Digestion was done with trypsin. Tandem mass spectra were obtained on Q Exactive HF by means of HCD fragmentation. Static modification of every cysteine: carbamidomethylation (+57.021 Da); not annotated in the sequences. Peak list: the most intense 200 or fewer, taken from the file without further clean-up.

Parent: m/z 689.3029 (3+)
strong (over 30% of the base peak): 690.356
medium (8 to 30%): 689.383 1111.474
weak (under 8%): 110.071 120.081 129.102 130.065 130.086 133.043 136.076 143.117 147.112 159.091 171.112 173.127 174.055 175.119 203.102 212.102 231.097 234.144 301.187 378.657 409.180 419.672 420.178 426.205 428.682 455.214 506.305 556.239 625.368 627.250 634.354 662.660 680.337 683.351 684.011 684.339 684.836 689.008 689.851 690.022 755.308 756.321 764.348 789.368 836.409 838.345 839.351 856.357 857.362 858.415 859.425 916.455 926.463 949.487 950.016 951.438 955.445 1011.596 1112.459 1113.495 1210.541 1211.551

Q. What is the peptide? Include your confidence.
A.
1. HGDVW[+31.9898]QTVCDSDWTLSK: 0.90

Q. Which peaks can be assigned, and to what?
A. 147.112 y1 | 234.144 y2 | 634.354 y5 | 836.409 y7 | 951.438 y8 | 1111.474 y9 | 556.239 y9++ | 1210.541 y10 | 409.180 b4 | 627.250 b5 | 755.308 b6 | 856.357 b7 | 428.682 b7++ | 129.102 y1-H2O | 130.086 y1-NH3 | 838.345 b7-H2O | 419.672 b7-H2O++ | 110.071 imm(H) | 133.043 imm(C(cam)) | 159.091 imm(W) | 420.178 b7-H2O++ iso1 | 839.351 b7-H2O iso1 | 857.362 b7 iso1 | 1211.551 y10 iso1